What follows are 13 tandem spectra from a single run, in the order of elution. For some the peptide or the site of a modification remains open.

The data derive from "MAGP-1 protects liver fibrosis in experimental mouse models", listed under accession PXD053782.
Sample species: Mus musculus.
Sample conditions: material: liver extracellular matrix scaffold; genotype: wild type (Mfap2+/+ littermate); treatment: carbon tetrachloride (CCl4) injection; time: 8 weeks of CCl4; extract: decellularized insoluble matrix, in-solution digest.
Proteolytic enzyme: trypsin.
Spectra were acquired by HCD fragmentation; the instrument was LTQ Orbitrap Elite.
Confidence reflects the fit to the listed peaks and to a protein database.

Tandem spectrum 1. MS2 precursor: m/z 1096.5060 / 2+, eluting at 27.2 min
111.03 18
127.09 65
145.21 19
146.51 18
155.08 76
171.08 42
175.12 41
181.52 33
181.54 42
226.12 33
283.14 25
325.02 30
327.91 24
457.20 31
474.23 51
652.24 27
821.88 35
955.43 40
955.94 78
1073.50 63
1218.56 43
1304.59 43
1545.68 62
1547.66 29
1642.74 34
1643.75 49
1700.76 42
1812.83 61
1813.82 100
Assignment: GPAGPP(+15.99)GPP(+15.99)GASGSP(+15.99)GLQGMP(+15.99)GER
Estimated probability: 35%
Alternative assignments: none
Peaks accounted for:
127.09 a2
155.08 b2
171.08 P(+15.99)G internal
175.12 y1
226.12 b3
283.14 b4
457.20 y4-NH3
474.23 y4
821.88 y17(2+)
955.43 y20(2+)
955.94 y20(2+) isotope
1073.50 y10
1304.59 y13
1545.68 y16
1642.74 y17
1643.75 y17 isotope
1700.76 b20-H2O
1812.83 y19
1813.82 b21-H2O

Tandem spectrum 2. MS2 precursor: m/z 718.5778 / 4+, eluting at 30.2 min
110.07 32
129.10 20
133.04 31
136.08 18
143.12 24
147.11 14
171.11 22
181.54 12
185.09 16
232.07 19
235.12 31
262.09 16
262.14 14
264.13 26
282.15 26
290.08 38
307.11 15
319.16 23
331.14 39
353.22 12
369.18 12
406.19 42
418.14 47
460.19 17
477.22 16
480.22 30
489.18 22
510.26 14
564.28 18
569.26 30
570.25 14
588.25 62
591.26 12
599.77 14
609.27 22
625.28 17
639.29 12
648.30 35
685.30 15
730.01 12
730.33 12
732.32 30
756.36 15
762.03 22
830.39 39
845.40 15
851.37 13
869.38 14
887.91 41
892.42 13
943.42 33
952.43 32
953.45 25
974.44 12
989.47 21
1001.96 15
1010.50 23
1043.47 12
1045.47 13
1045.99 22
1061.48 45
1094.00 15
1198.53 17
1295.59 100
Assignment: VAC(+57.02)EQPPSVEN(+0.98)GVAHPHSEIYYSGDK
Estimated probability: 99%
Alternative assignments: none
Modifications: carbamidomethylation on C3 and deamidation on N11
Molecular formula: C124H183N33O44S
Mass error: +0.1 ppm
Species: Mus musculus
Peaks accounted for:
110.07 imm(H)
129.10 y1-H2O
133.04 imm(C(cam))
136.08 imm(Y)
143.12 a2
147.11 y1
171.11 b2
185.09 PS internal
232.07 AC(+57.02) internal
235.12 HP internal
262.09 C(+57.02)E-CO internal
262.14 y2
264.13 PPS-H2O internal
282.15 PPS internal
290.08 C(+57.02)E internal
319.16 y3
331.14 b3
406.19 y4
418.14 C(+57.02)EQ internal
460.19 b4
489.18 AC(+57.02)EQ internal
510.26 PPSVE internal
564.28 PHSEI internal
569.26 y5
588.25 b5
591.26 y10-NH3(2+)
599.77 y10(2+)
625.28 PPSVEN(+0.98) internal
639.29 y11-H2O(2+)
648.30 y11(2+)
685.30 b6
732.32 y6
762.03 y21(3+)
830.39 y15(2+)
845.40 y7
851.37 b8-H2O
869.38 b8
887.91 y16(2+)
943.42 y17-H2O(2+)
952.43 y17(2+)
974.44 y8
1001.96 y18(2+)
1043.47 y9-H2O
1045.47 y19(2+)
1061.48 y9
1094.00 y20(2+)
1198.53 y10
1295.59 y11

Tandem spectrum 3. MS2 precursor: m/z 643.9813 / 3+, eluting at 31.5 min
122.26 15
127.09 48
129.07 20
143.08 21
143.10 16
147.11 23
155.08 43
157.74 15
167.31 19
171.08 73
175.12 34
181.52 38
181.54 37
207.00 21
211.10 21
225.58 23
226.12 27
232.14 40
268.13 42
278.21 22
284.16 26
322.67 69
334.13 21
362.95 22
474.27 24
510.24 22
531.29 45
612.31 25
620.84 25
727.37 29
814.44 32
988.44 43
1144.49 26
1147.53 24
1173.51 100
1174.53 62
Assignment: no peptide assigned

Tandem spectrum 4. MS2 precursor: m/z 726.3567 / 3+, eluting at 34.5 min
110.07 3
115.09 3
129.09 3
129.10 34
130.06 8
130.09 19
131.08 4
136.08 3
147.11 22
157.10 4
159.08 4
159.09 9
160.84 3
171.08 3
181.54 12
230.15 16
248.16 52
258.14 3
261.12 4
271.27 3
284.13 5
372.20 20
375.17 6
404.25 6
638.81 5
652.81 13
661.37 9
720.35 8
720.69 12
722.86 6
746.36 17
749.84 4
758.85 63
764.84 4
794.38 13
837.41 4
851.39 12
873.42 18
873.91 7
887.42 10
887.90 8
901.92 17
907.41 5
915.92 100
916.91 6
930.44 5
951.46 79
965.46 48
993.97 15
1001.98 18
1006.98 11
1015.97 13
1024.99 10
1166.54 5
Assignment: ASGRPYNPSMSRPDAWGVTK
Estimated probability: 99%
Alternative assignments: none
Modifications: none
Molecular formula: C94H145N29O29S
Mass error: -0.0 ppm
Species: Mus musculus
Termini: one end was not made by the enzyme
Peaks accounted for:
129.10 y1-H2O
130.09 y1-NH3
131.08 a2
136.08 imm(Y)
147.11 y1
157.10 GV internal
159.08 b2
159.09 imm(W)
230.15 y2-H2O
248.16 y2
258.14 GVT internal
261.12 PY internal
372.20 b4
375.17 PYN internal
404.25 y4
652.81 b12(2+)
661.37 y6
720.35 p-H2O(3+)
720.69 p-NH3(3+)
746.36 b7
749.84 b14-H2O(2+)
758.85 b14(2+)
794.38 b15(2+)
887.42 b16(2+)
907.41 b17-NH3(2+)
915.92 b17(2+)
930.44 b9
965.46 b18(2+)
1006.98 b19-H2O(2+)
1015.97 b19(2+)

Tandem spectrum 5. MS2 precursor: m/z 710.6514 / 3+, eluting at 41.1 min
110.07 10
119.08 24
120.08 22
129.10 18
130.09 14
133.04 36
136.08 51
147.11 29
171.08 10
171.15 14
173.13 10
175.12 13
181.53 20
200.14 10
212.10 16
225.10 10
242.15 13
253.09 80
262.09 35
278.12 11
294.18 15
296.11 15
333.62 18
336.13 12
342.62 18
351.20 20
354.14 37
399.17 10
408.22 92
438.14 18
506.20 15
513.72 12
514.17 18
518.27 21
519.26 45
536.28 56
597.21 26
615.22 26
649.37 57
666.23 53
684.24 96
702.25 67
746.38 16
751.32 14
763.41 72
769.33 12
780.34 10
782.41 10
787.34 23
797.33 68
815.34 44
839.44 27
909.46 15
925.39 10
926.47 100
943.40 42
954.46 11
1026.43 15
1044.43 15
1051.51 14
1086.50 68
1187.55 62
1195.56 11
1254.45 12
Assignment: N(+0.98)HTC(+57.02)TSLQTC(+57.02)YNLQGGFK
Estimated probability: 98%
Alternative assignments: none
Modifications: deamidation on N1, carbamidomethylation on C4 and carbamidomethylation on C10
Molecular formula: C89H136N26O31S2
Mass error: +0.8 ppm
Species: Mus musculus
Peaks accounted for:
110.07 imm(H)
120.08 imm(F)
129.10 y1-H2O
130.09 y1-NH3
133.04 imm(C(cam))
136.08 imm(Y)
147.11 y1
225.10 a2
242.15 LQ internal
253.09 b2
262.09 TC(+57.02) internal
278.12 YN internal
294.18 y2
336.13 b3-H2O
342.62 b6-H2O(2+)
351.20 y3
354.14 b3
399.17 b7-H2O(2+)
408.22 y4
438.14 C(+57.02)YN internal
513.72 b9-H2O(2+)
514.17 b4
519.26 y5-NH3
536.28 y5
597.21 b5-H2O
615.22 b5
649.37 y6
684.24 b6-H2O
702.25 b6
746.38 y7-NH3
763.41 y7
787.34 a7
797.33 b7-H2O
815.34 b7
909.46 y8-NH3
925.39 b8-H2O
926.47 y8
943.40 b8
1026.43 b9-H2O
1086.50 y9
1187.55 y10

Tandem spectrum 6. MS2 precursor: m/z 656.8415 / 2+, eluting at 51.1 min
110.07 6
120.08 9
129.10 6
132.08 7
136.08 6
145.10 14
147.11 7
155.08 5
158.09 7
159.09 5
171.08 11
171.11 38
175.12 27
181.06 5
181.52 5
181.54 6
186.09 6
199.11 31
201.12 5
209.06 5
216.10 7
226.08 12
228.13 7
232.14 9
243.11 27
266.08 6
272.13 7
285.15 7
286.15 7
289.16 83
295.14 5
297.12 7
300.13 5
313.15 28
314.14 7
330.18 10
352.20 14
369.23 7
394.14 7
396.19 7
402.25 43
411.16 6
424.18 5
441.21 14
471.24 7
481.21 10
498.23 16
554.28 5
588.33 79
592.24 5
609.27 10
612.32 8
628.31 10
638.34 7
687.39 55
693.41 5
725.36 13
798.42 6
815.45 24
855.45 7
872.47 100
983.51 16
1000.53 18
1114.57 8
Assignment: (+27.99)-GINQGQVWIGGR
Estimated probability: 80%
Alternative assignments: none
Peaks accounted for:
158.09 y1-NH3
159.09 imm(W)
171.11 a2
175.12 y1
186.09 QG internal
199.11 b2
228.13 IN internal
232.14 y2
243.11 NQ internal
272.13 y3-NH3
285.15 a3
286.15 VW internal
289.16 y3
295.14 b3-H2O
300.13 NQG internal
313.15 b3
314.14 QGQ internal
402.25 y4
424.18 b4-NH3
441.21 b4
471.24 GQVW internal
481.21 b5-NH3
498.23 b5
588.33 y5
609.27 b6-NH3
687.39 y6
725.36 b7
798.42 y7-NH3
815.45 y7
855.45 y8-NH3
872.47 y8
983.51 y9-NH3
1000.53 y9
1114.57 y10

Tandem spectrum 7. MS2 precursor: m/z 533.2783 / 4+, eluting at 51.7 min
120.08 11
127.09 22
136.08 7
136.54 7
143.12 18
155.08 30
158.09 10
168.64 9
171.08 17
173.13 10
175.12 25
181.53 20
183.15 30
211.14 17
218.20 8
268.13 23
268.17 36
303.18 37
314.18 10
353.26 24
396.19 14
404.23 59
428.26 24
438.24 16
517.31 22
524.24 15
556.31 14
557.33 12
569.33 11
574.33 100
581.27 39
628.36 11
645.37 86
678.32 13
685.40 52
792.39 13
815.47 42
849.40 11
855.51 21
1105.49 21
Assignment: GPP(+15.99)GAQGPP(+15.99)GSP(+15.99)GPLGIAGLTGAR
Estimated probability: 55%
Alternative assignments: none
Peaks accounted for:
127.09 a2
155.08 b2
158.09 y1-NH3
171.08 P(+15.99)G internal
175.12 y1
183.15 PL-CO internal
211.14 PL internal
268.13 b3
268.17 GPL internal
303.18 y3
314.18 y7-H2O(2+)
396.19 b5
404.23 y4
438.24 P(+15.99)GPLG internal
517.31 y5
524.24 b6
556.31 y6-H2O
574.33 y6
581.27 b7
645.37 y7
678.32 b8
815.47 y9
1105.49 b13

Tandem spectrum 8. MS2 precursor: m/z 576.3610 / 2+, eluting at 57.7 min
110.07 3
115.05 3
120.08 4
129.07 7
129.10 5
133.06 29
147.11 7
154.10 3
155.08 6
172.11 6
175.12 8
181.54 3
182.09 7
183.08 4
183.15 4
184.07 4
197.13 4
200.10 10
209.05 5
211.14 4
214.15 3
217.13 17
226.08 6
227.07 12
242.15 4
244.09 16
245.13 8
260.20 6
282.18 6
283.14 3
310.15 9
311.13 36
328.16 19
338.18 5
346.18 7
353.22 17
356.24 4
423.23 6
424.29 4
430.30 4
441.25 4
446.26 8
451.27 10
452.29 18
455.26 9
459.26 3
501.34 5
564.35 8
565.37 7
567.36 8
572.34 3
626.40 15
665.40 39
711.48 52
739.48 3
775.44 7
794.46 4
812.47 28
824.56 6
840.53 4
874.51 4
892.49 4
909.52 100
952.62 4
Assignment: QAQIPLAAVIK
Estimated probability: 99%
Alternative assignments: none
Modifications: none
Molecular formula: C53H94N14O14
Mass error: +0.0 ppm
Species: Mus musculus
Peaks accounted for:
129.10 y1-H2O
147.11 y1
172.11 a2
182.09 b2-H2O
183.08 b2-NH3
200.10 b2
242.15 AAV internal
260.20 y2
282.18 PLA internal
310.15 b3-H2O
311.13 b3-NH3
328.16 b3
353.22 PLAA internal
356.24 y7(2+)
423.23 b4-H2O
430.30 y4
441.25 b4
452.29 QIPL internal
501.34 y5
565.37 PLAAVI internal
567.36 p-H2O(2+)
711.48 y7
775.44 b8-H2O
824.56 y8
874.51 b9-H2O
952.62 y9

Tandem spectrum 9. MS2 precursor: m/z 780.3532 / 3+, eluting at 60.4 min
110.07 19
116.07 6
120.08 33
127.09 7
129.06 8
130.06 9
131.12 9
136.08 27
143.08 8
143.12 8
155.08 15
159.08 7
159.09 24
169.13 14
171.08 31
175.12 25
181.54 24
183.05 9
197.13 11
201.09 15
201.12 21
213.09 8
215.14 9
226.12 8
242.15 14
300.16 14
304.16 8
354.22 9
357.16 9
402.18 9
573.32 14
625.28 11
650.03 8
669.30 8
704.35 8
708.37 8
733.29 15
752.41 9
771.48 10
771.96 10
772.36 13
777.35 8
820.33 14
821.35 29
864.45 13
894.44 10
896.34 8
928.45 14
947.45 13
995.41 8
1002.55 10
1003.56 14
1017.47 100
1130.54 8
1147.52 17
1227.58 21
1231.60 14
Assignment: IQC(+57.02)VDGM(+15.99)WTTLPVC(+57.02)VEEER via the M+1 peak
Estimated probability: 90%
Alternative assignments: IQC(+57.02)VDGMW(+15.99)TTLPVC(+57.02)VEEER via the M+1 peak (5%)
The doubt is over which residue is modified.
Modifications: carbamidomethylation on C3, oxidation on M7 and carbamidomethylation on C14
Molecular formula: C98H156N26O34S3
Species: Mus musculus
Peaks accounted for (top candidate):
159.09 imm(W)
175.12 y1
242.15 b2
304.16 y2
357.16 PVC(+57.02) internal
402.18 b3
820.33 b7
821.35 y6
1017.47 y8
1231.60 y10

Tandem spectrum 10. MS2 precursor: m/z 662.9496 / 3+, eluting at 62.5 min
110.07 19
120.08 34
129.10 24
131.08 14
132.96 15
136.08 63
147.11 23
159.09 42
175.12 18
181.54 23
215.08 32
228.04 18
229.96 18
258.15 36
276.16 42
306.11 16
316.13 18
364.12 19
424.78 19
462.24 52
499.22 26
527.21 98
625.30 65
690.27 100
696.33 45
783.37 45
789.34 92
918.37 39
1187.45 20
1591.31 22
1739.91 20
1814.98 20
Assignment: C(+39.99)VFHYVENGDSAYWEK
Estimated probability: 70%
Alternative assignments: none
Peaks accounted for:
110.07 imm(H)
120.08 imm(F)
129.10 y1-H2O
136.08 imm(Y)
147.11 y1
159.09 imm(W)
215.08 a2
258.15 y2-H2O
276.16 y2
316.13 WE internal
462.24 y3
527.21 b4
625.30 y4
690.27 b5
696.33 y5
783.37 y6
789.34 b6
918.37 b7
1187.45 b10-NH3

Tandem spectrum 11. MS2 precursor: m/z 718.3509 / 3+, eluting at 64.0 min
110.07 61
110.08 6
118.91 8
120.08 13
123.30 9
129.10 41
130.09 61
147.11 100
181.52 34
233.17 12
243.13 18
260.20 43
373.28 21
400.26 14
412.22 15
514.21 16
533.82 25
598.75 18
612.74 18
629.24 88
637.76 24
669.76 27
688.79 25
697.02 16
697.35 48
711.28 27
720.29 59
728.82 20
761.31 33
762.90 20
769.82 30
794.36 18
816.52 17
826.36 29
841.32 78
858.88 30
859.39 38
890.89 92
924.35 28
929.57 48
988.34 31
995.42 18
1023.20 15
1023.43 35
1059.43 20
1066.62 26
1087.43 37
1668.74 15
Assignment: C(+39.99)DVRDPDM(+15.99)VHNTVLELIK
Estimated probability: 70%
Alternative assignments: none
Peaks accounted for:
110.07 imm(H)
129.10 y1-H2O
130.09 y1-NH3
147.11 y1
243.13 LE internal
260.20 y2
373.28 y3
514.21 b4
533.82 y9(2+)
612.74 b10(2+)
629.24 b5
669.76 b11(2+)
697.02 p-CH4SO(3+)
711.28 b12-H2O(2+)
720.29 b12(2+)
761.31 b13-NH3(2+)
762.90 y13(2+)
769.82 b13(2+)
826.36 b14(2+)
841.32 b7
890.89 b15(2+)
924.35 b8-CH4SO
929.57 y8
988.34 b8
1059.43 a9
1066.62 y9
1087.43 b9

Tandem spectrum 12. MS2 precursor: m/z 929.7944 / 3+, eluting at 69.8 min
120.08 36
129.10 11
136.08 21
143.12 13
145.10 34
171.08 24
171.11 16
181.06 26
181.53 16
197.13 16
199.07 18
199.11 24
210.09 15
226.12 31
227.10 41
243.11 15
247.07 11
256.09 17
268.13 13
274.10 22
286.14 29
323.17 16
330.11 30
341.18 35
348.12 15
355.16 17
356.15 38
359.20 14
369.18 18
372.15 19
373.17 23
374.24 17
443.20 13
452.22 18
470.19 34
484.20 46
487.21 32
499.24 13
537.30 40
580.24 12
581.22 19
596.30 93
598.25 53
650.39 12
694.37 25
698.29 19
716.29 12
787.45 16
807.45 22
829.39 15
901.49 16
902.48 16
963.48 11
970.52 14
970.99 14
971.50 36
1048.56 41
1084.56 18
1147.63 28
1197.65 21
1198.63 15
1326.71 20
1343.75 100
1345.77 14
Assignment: ESGLN(+0.98)MTLPEENQPVVFNHIYNIK
Estimated probability: 85%
Alternative assignments: none
Modifications: deamidation on N5
Molecular formula: C124H191N31O40S
Mass error: +1.0 ppm
Species: Mus musculus
Peaks accounted for:
120.08 imm(F)
129.10 y1-H2O
136.08 imm(Y)
199.07 b2-H2O
256.09 b3-H2O
274.10 b3
286.14 GLN(+0.98) internal
330.11 N(+0.98)MT-H2O internal
348.12 N(+0.98)MT internal
356.15 PEE internal
369.18 b4-H2O
372.15 ENQ internal
373.17 SGLN(+0.98) internal
374.24 y3
470.19 PEEN internal
484.20 b5-H2O
537.30 y4
598.25 PEENQ internal
650.39 y5
694.37 PVVFNH internal
716.29 b7-H2O
787.45 y6
901.49 y7
970.99 y16(2+)
1048.56 y8
1147.63 y9
1326.71 y11-NH3
1343.75 y11

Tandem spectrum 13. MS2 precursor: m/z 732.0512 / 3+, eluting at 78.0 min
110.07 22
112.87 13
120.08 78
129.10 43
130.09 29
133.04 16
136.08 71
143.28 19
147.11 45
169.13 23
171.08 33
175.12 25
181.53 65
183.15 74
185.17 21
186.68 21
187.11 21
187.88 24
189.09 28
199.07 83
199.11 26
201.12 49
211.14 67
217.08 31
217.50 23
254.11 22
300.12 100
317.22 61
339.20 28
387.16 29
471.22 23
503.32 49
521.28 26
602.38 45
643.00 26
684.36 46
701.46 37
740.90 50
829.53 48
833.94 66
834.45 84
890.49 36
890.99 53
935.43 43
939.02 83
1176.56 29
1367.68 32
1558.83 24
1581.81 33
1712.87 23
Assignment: DTTPLSVLC(+57.02)GADIQVVSVGIK with a sodium ion in place of a proton (+21.982 Da); the site is not settled
Estimated probability: 90%
Alternative assignments: none
Species: Mus musculus
Peaks accounted for:
129.10 y1-H2O
130.09 y1-NH3
133.04 imm(C(cam))
147.11 y1
183.15 PL-CO internal
187.11 SV internal
189.09 a2
199.07 b2-H2O
199.11 TP internal
201.12 LS internal
211.14 PL internal
217.08 b2
300.12 b3-H2O
317.22 y3
503.32 y5
602.38 y6
684.36 y13(2+)
701.46 y7
740.90 y14(2+)
829.53 y8
833.94 y16(2+)
834.45 y16(2+) isotope
890.49 y17(2+)
890.99 y17(2+) isotope
939.02 y18(2+)
1367.68 y13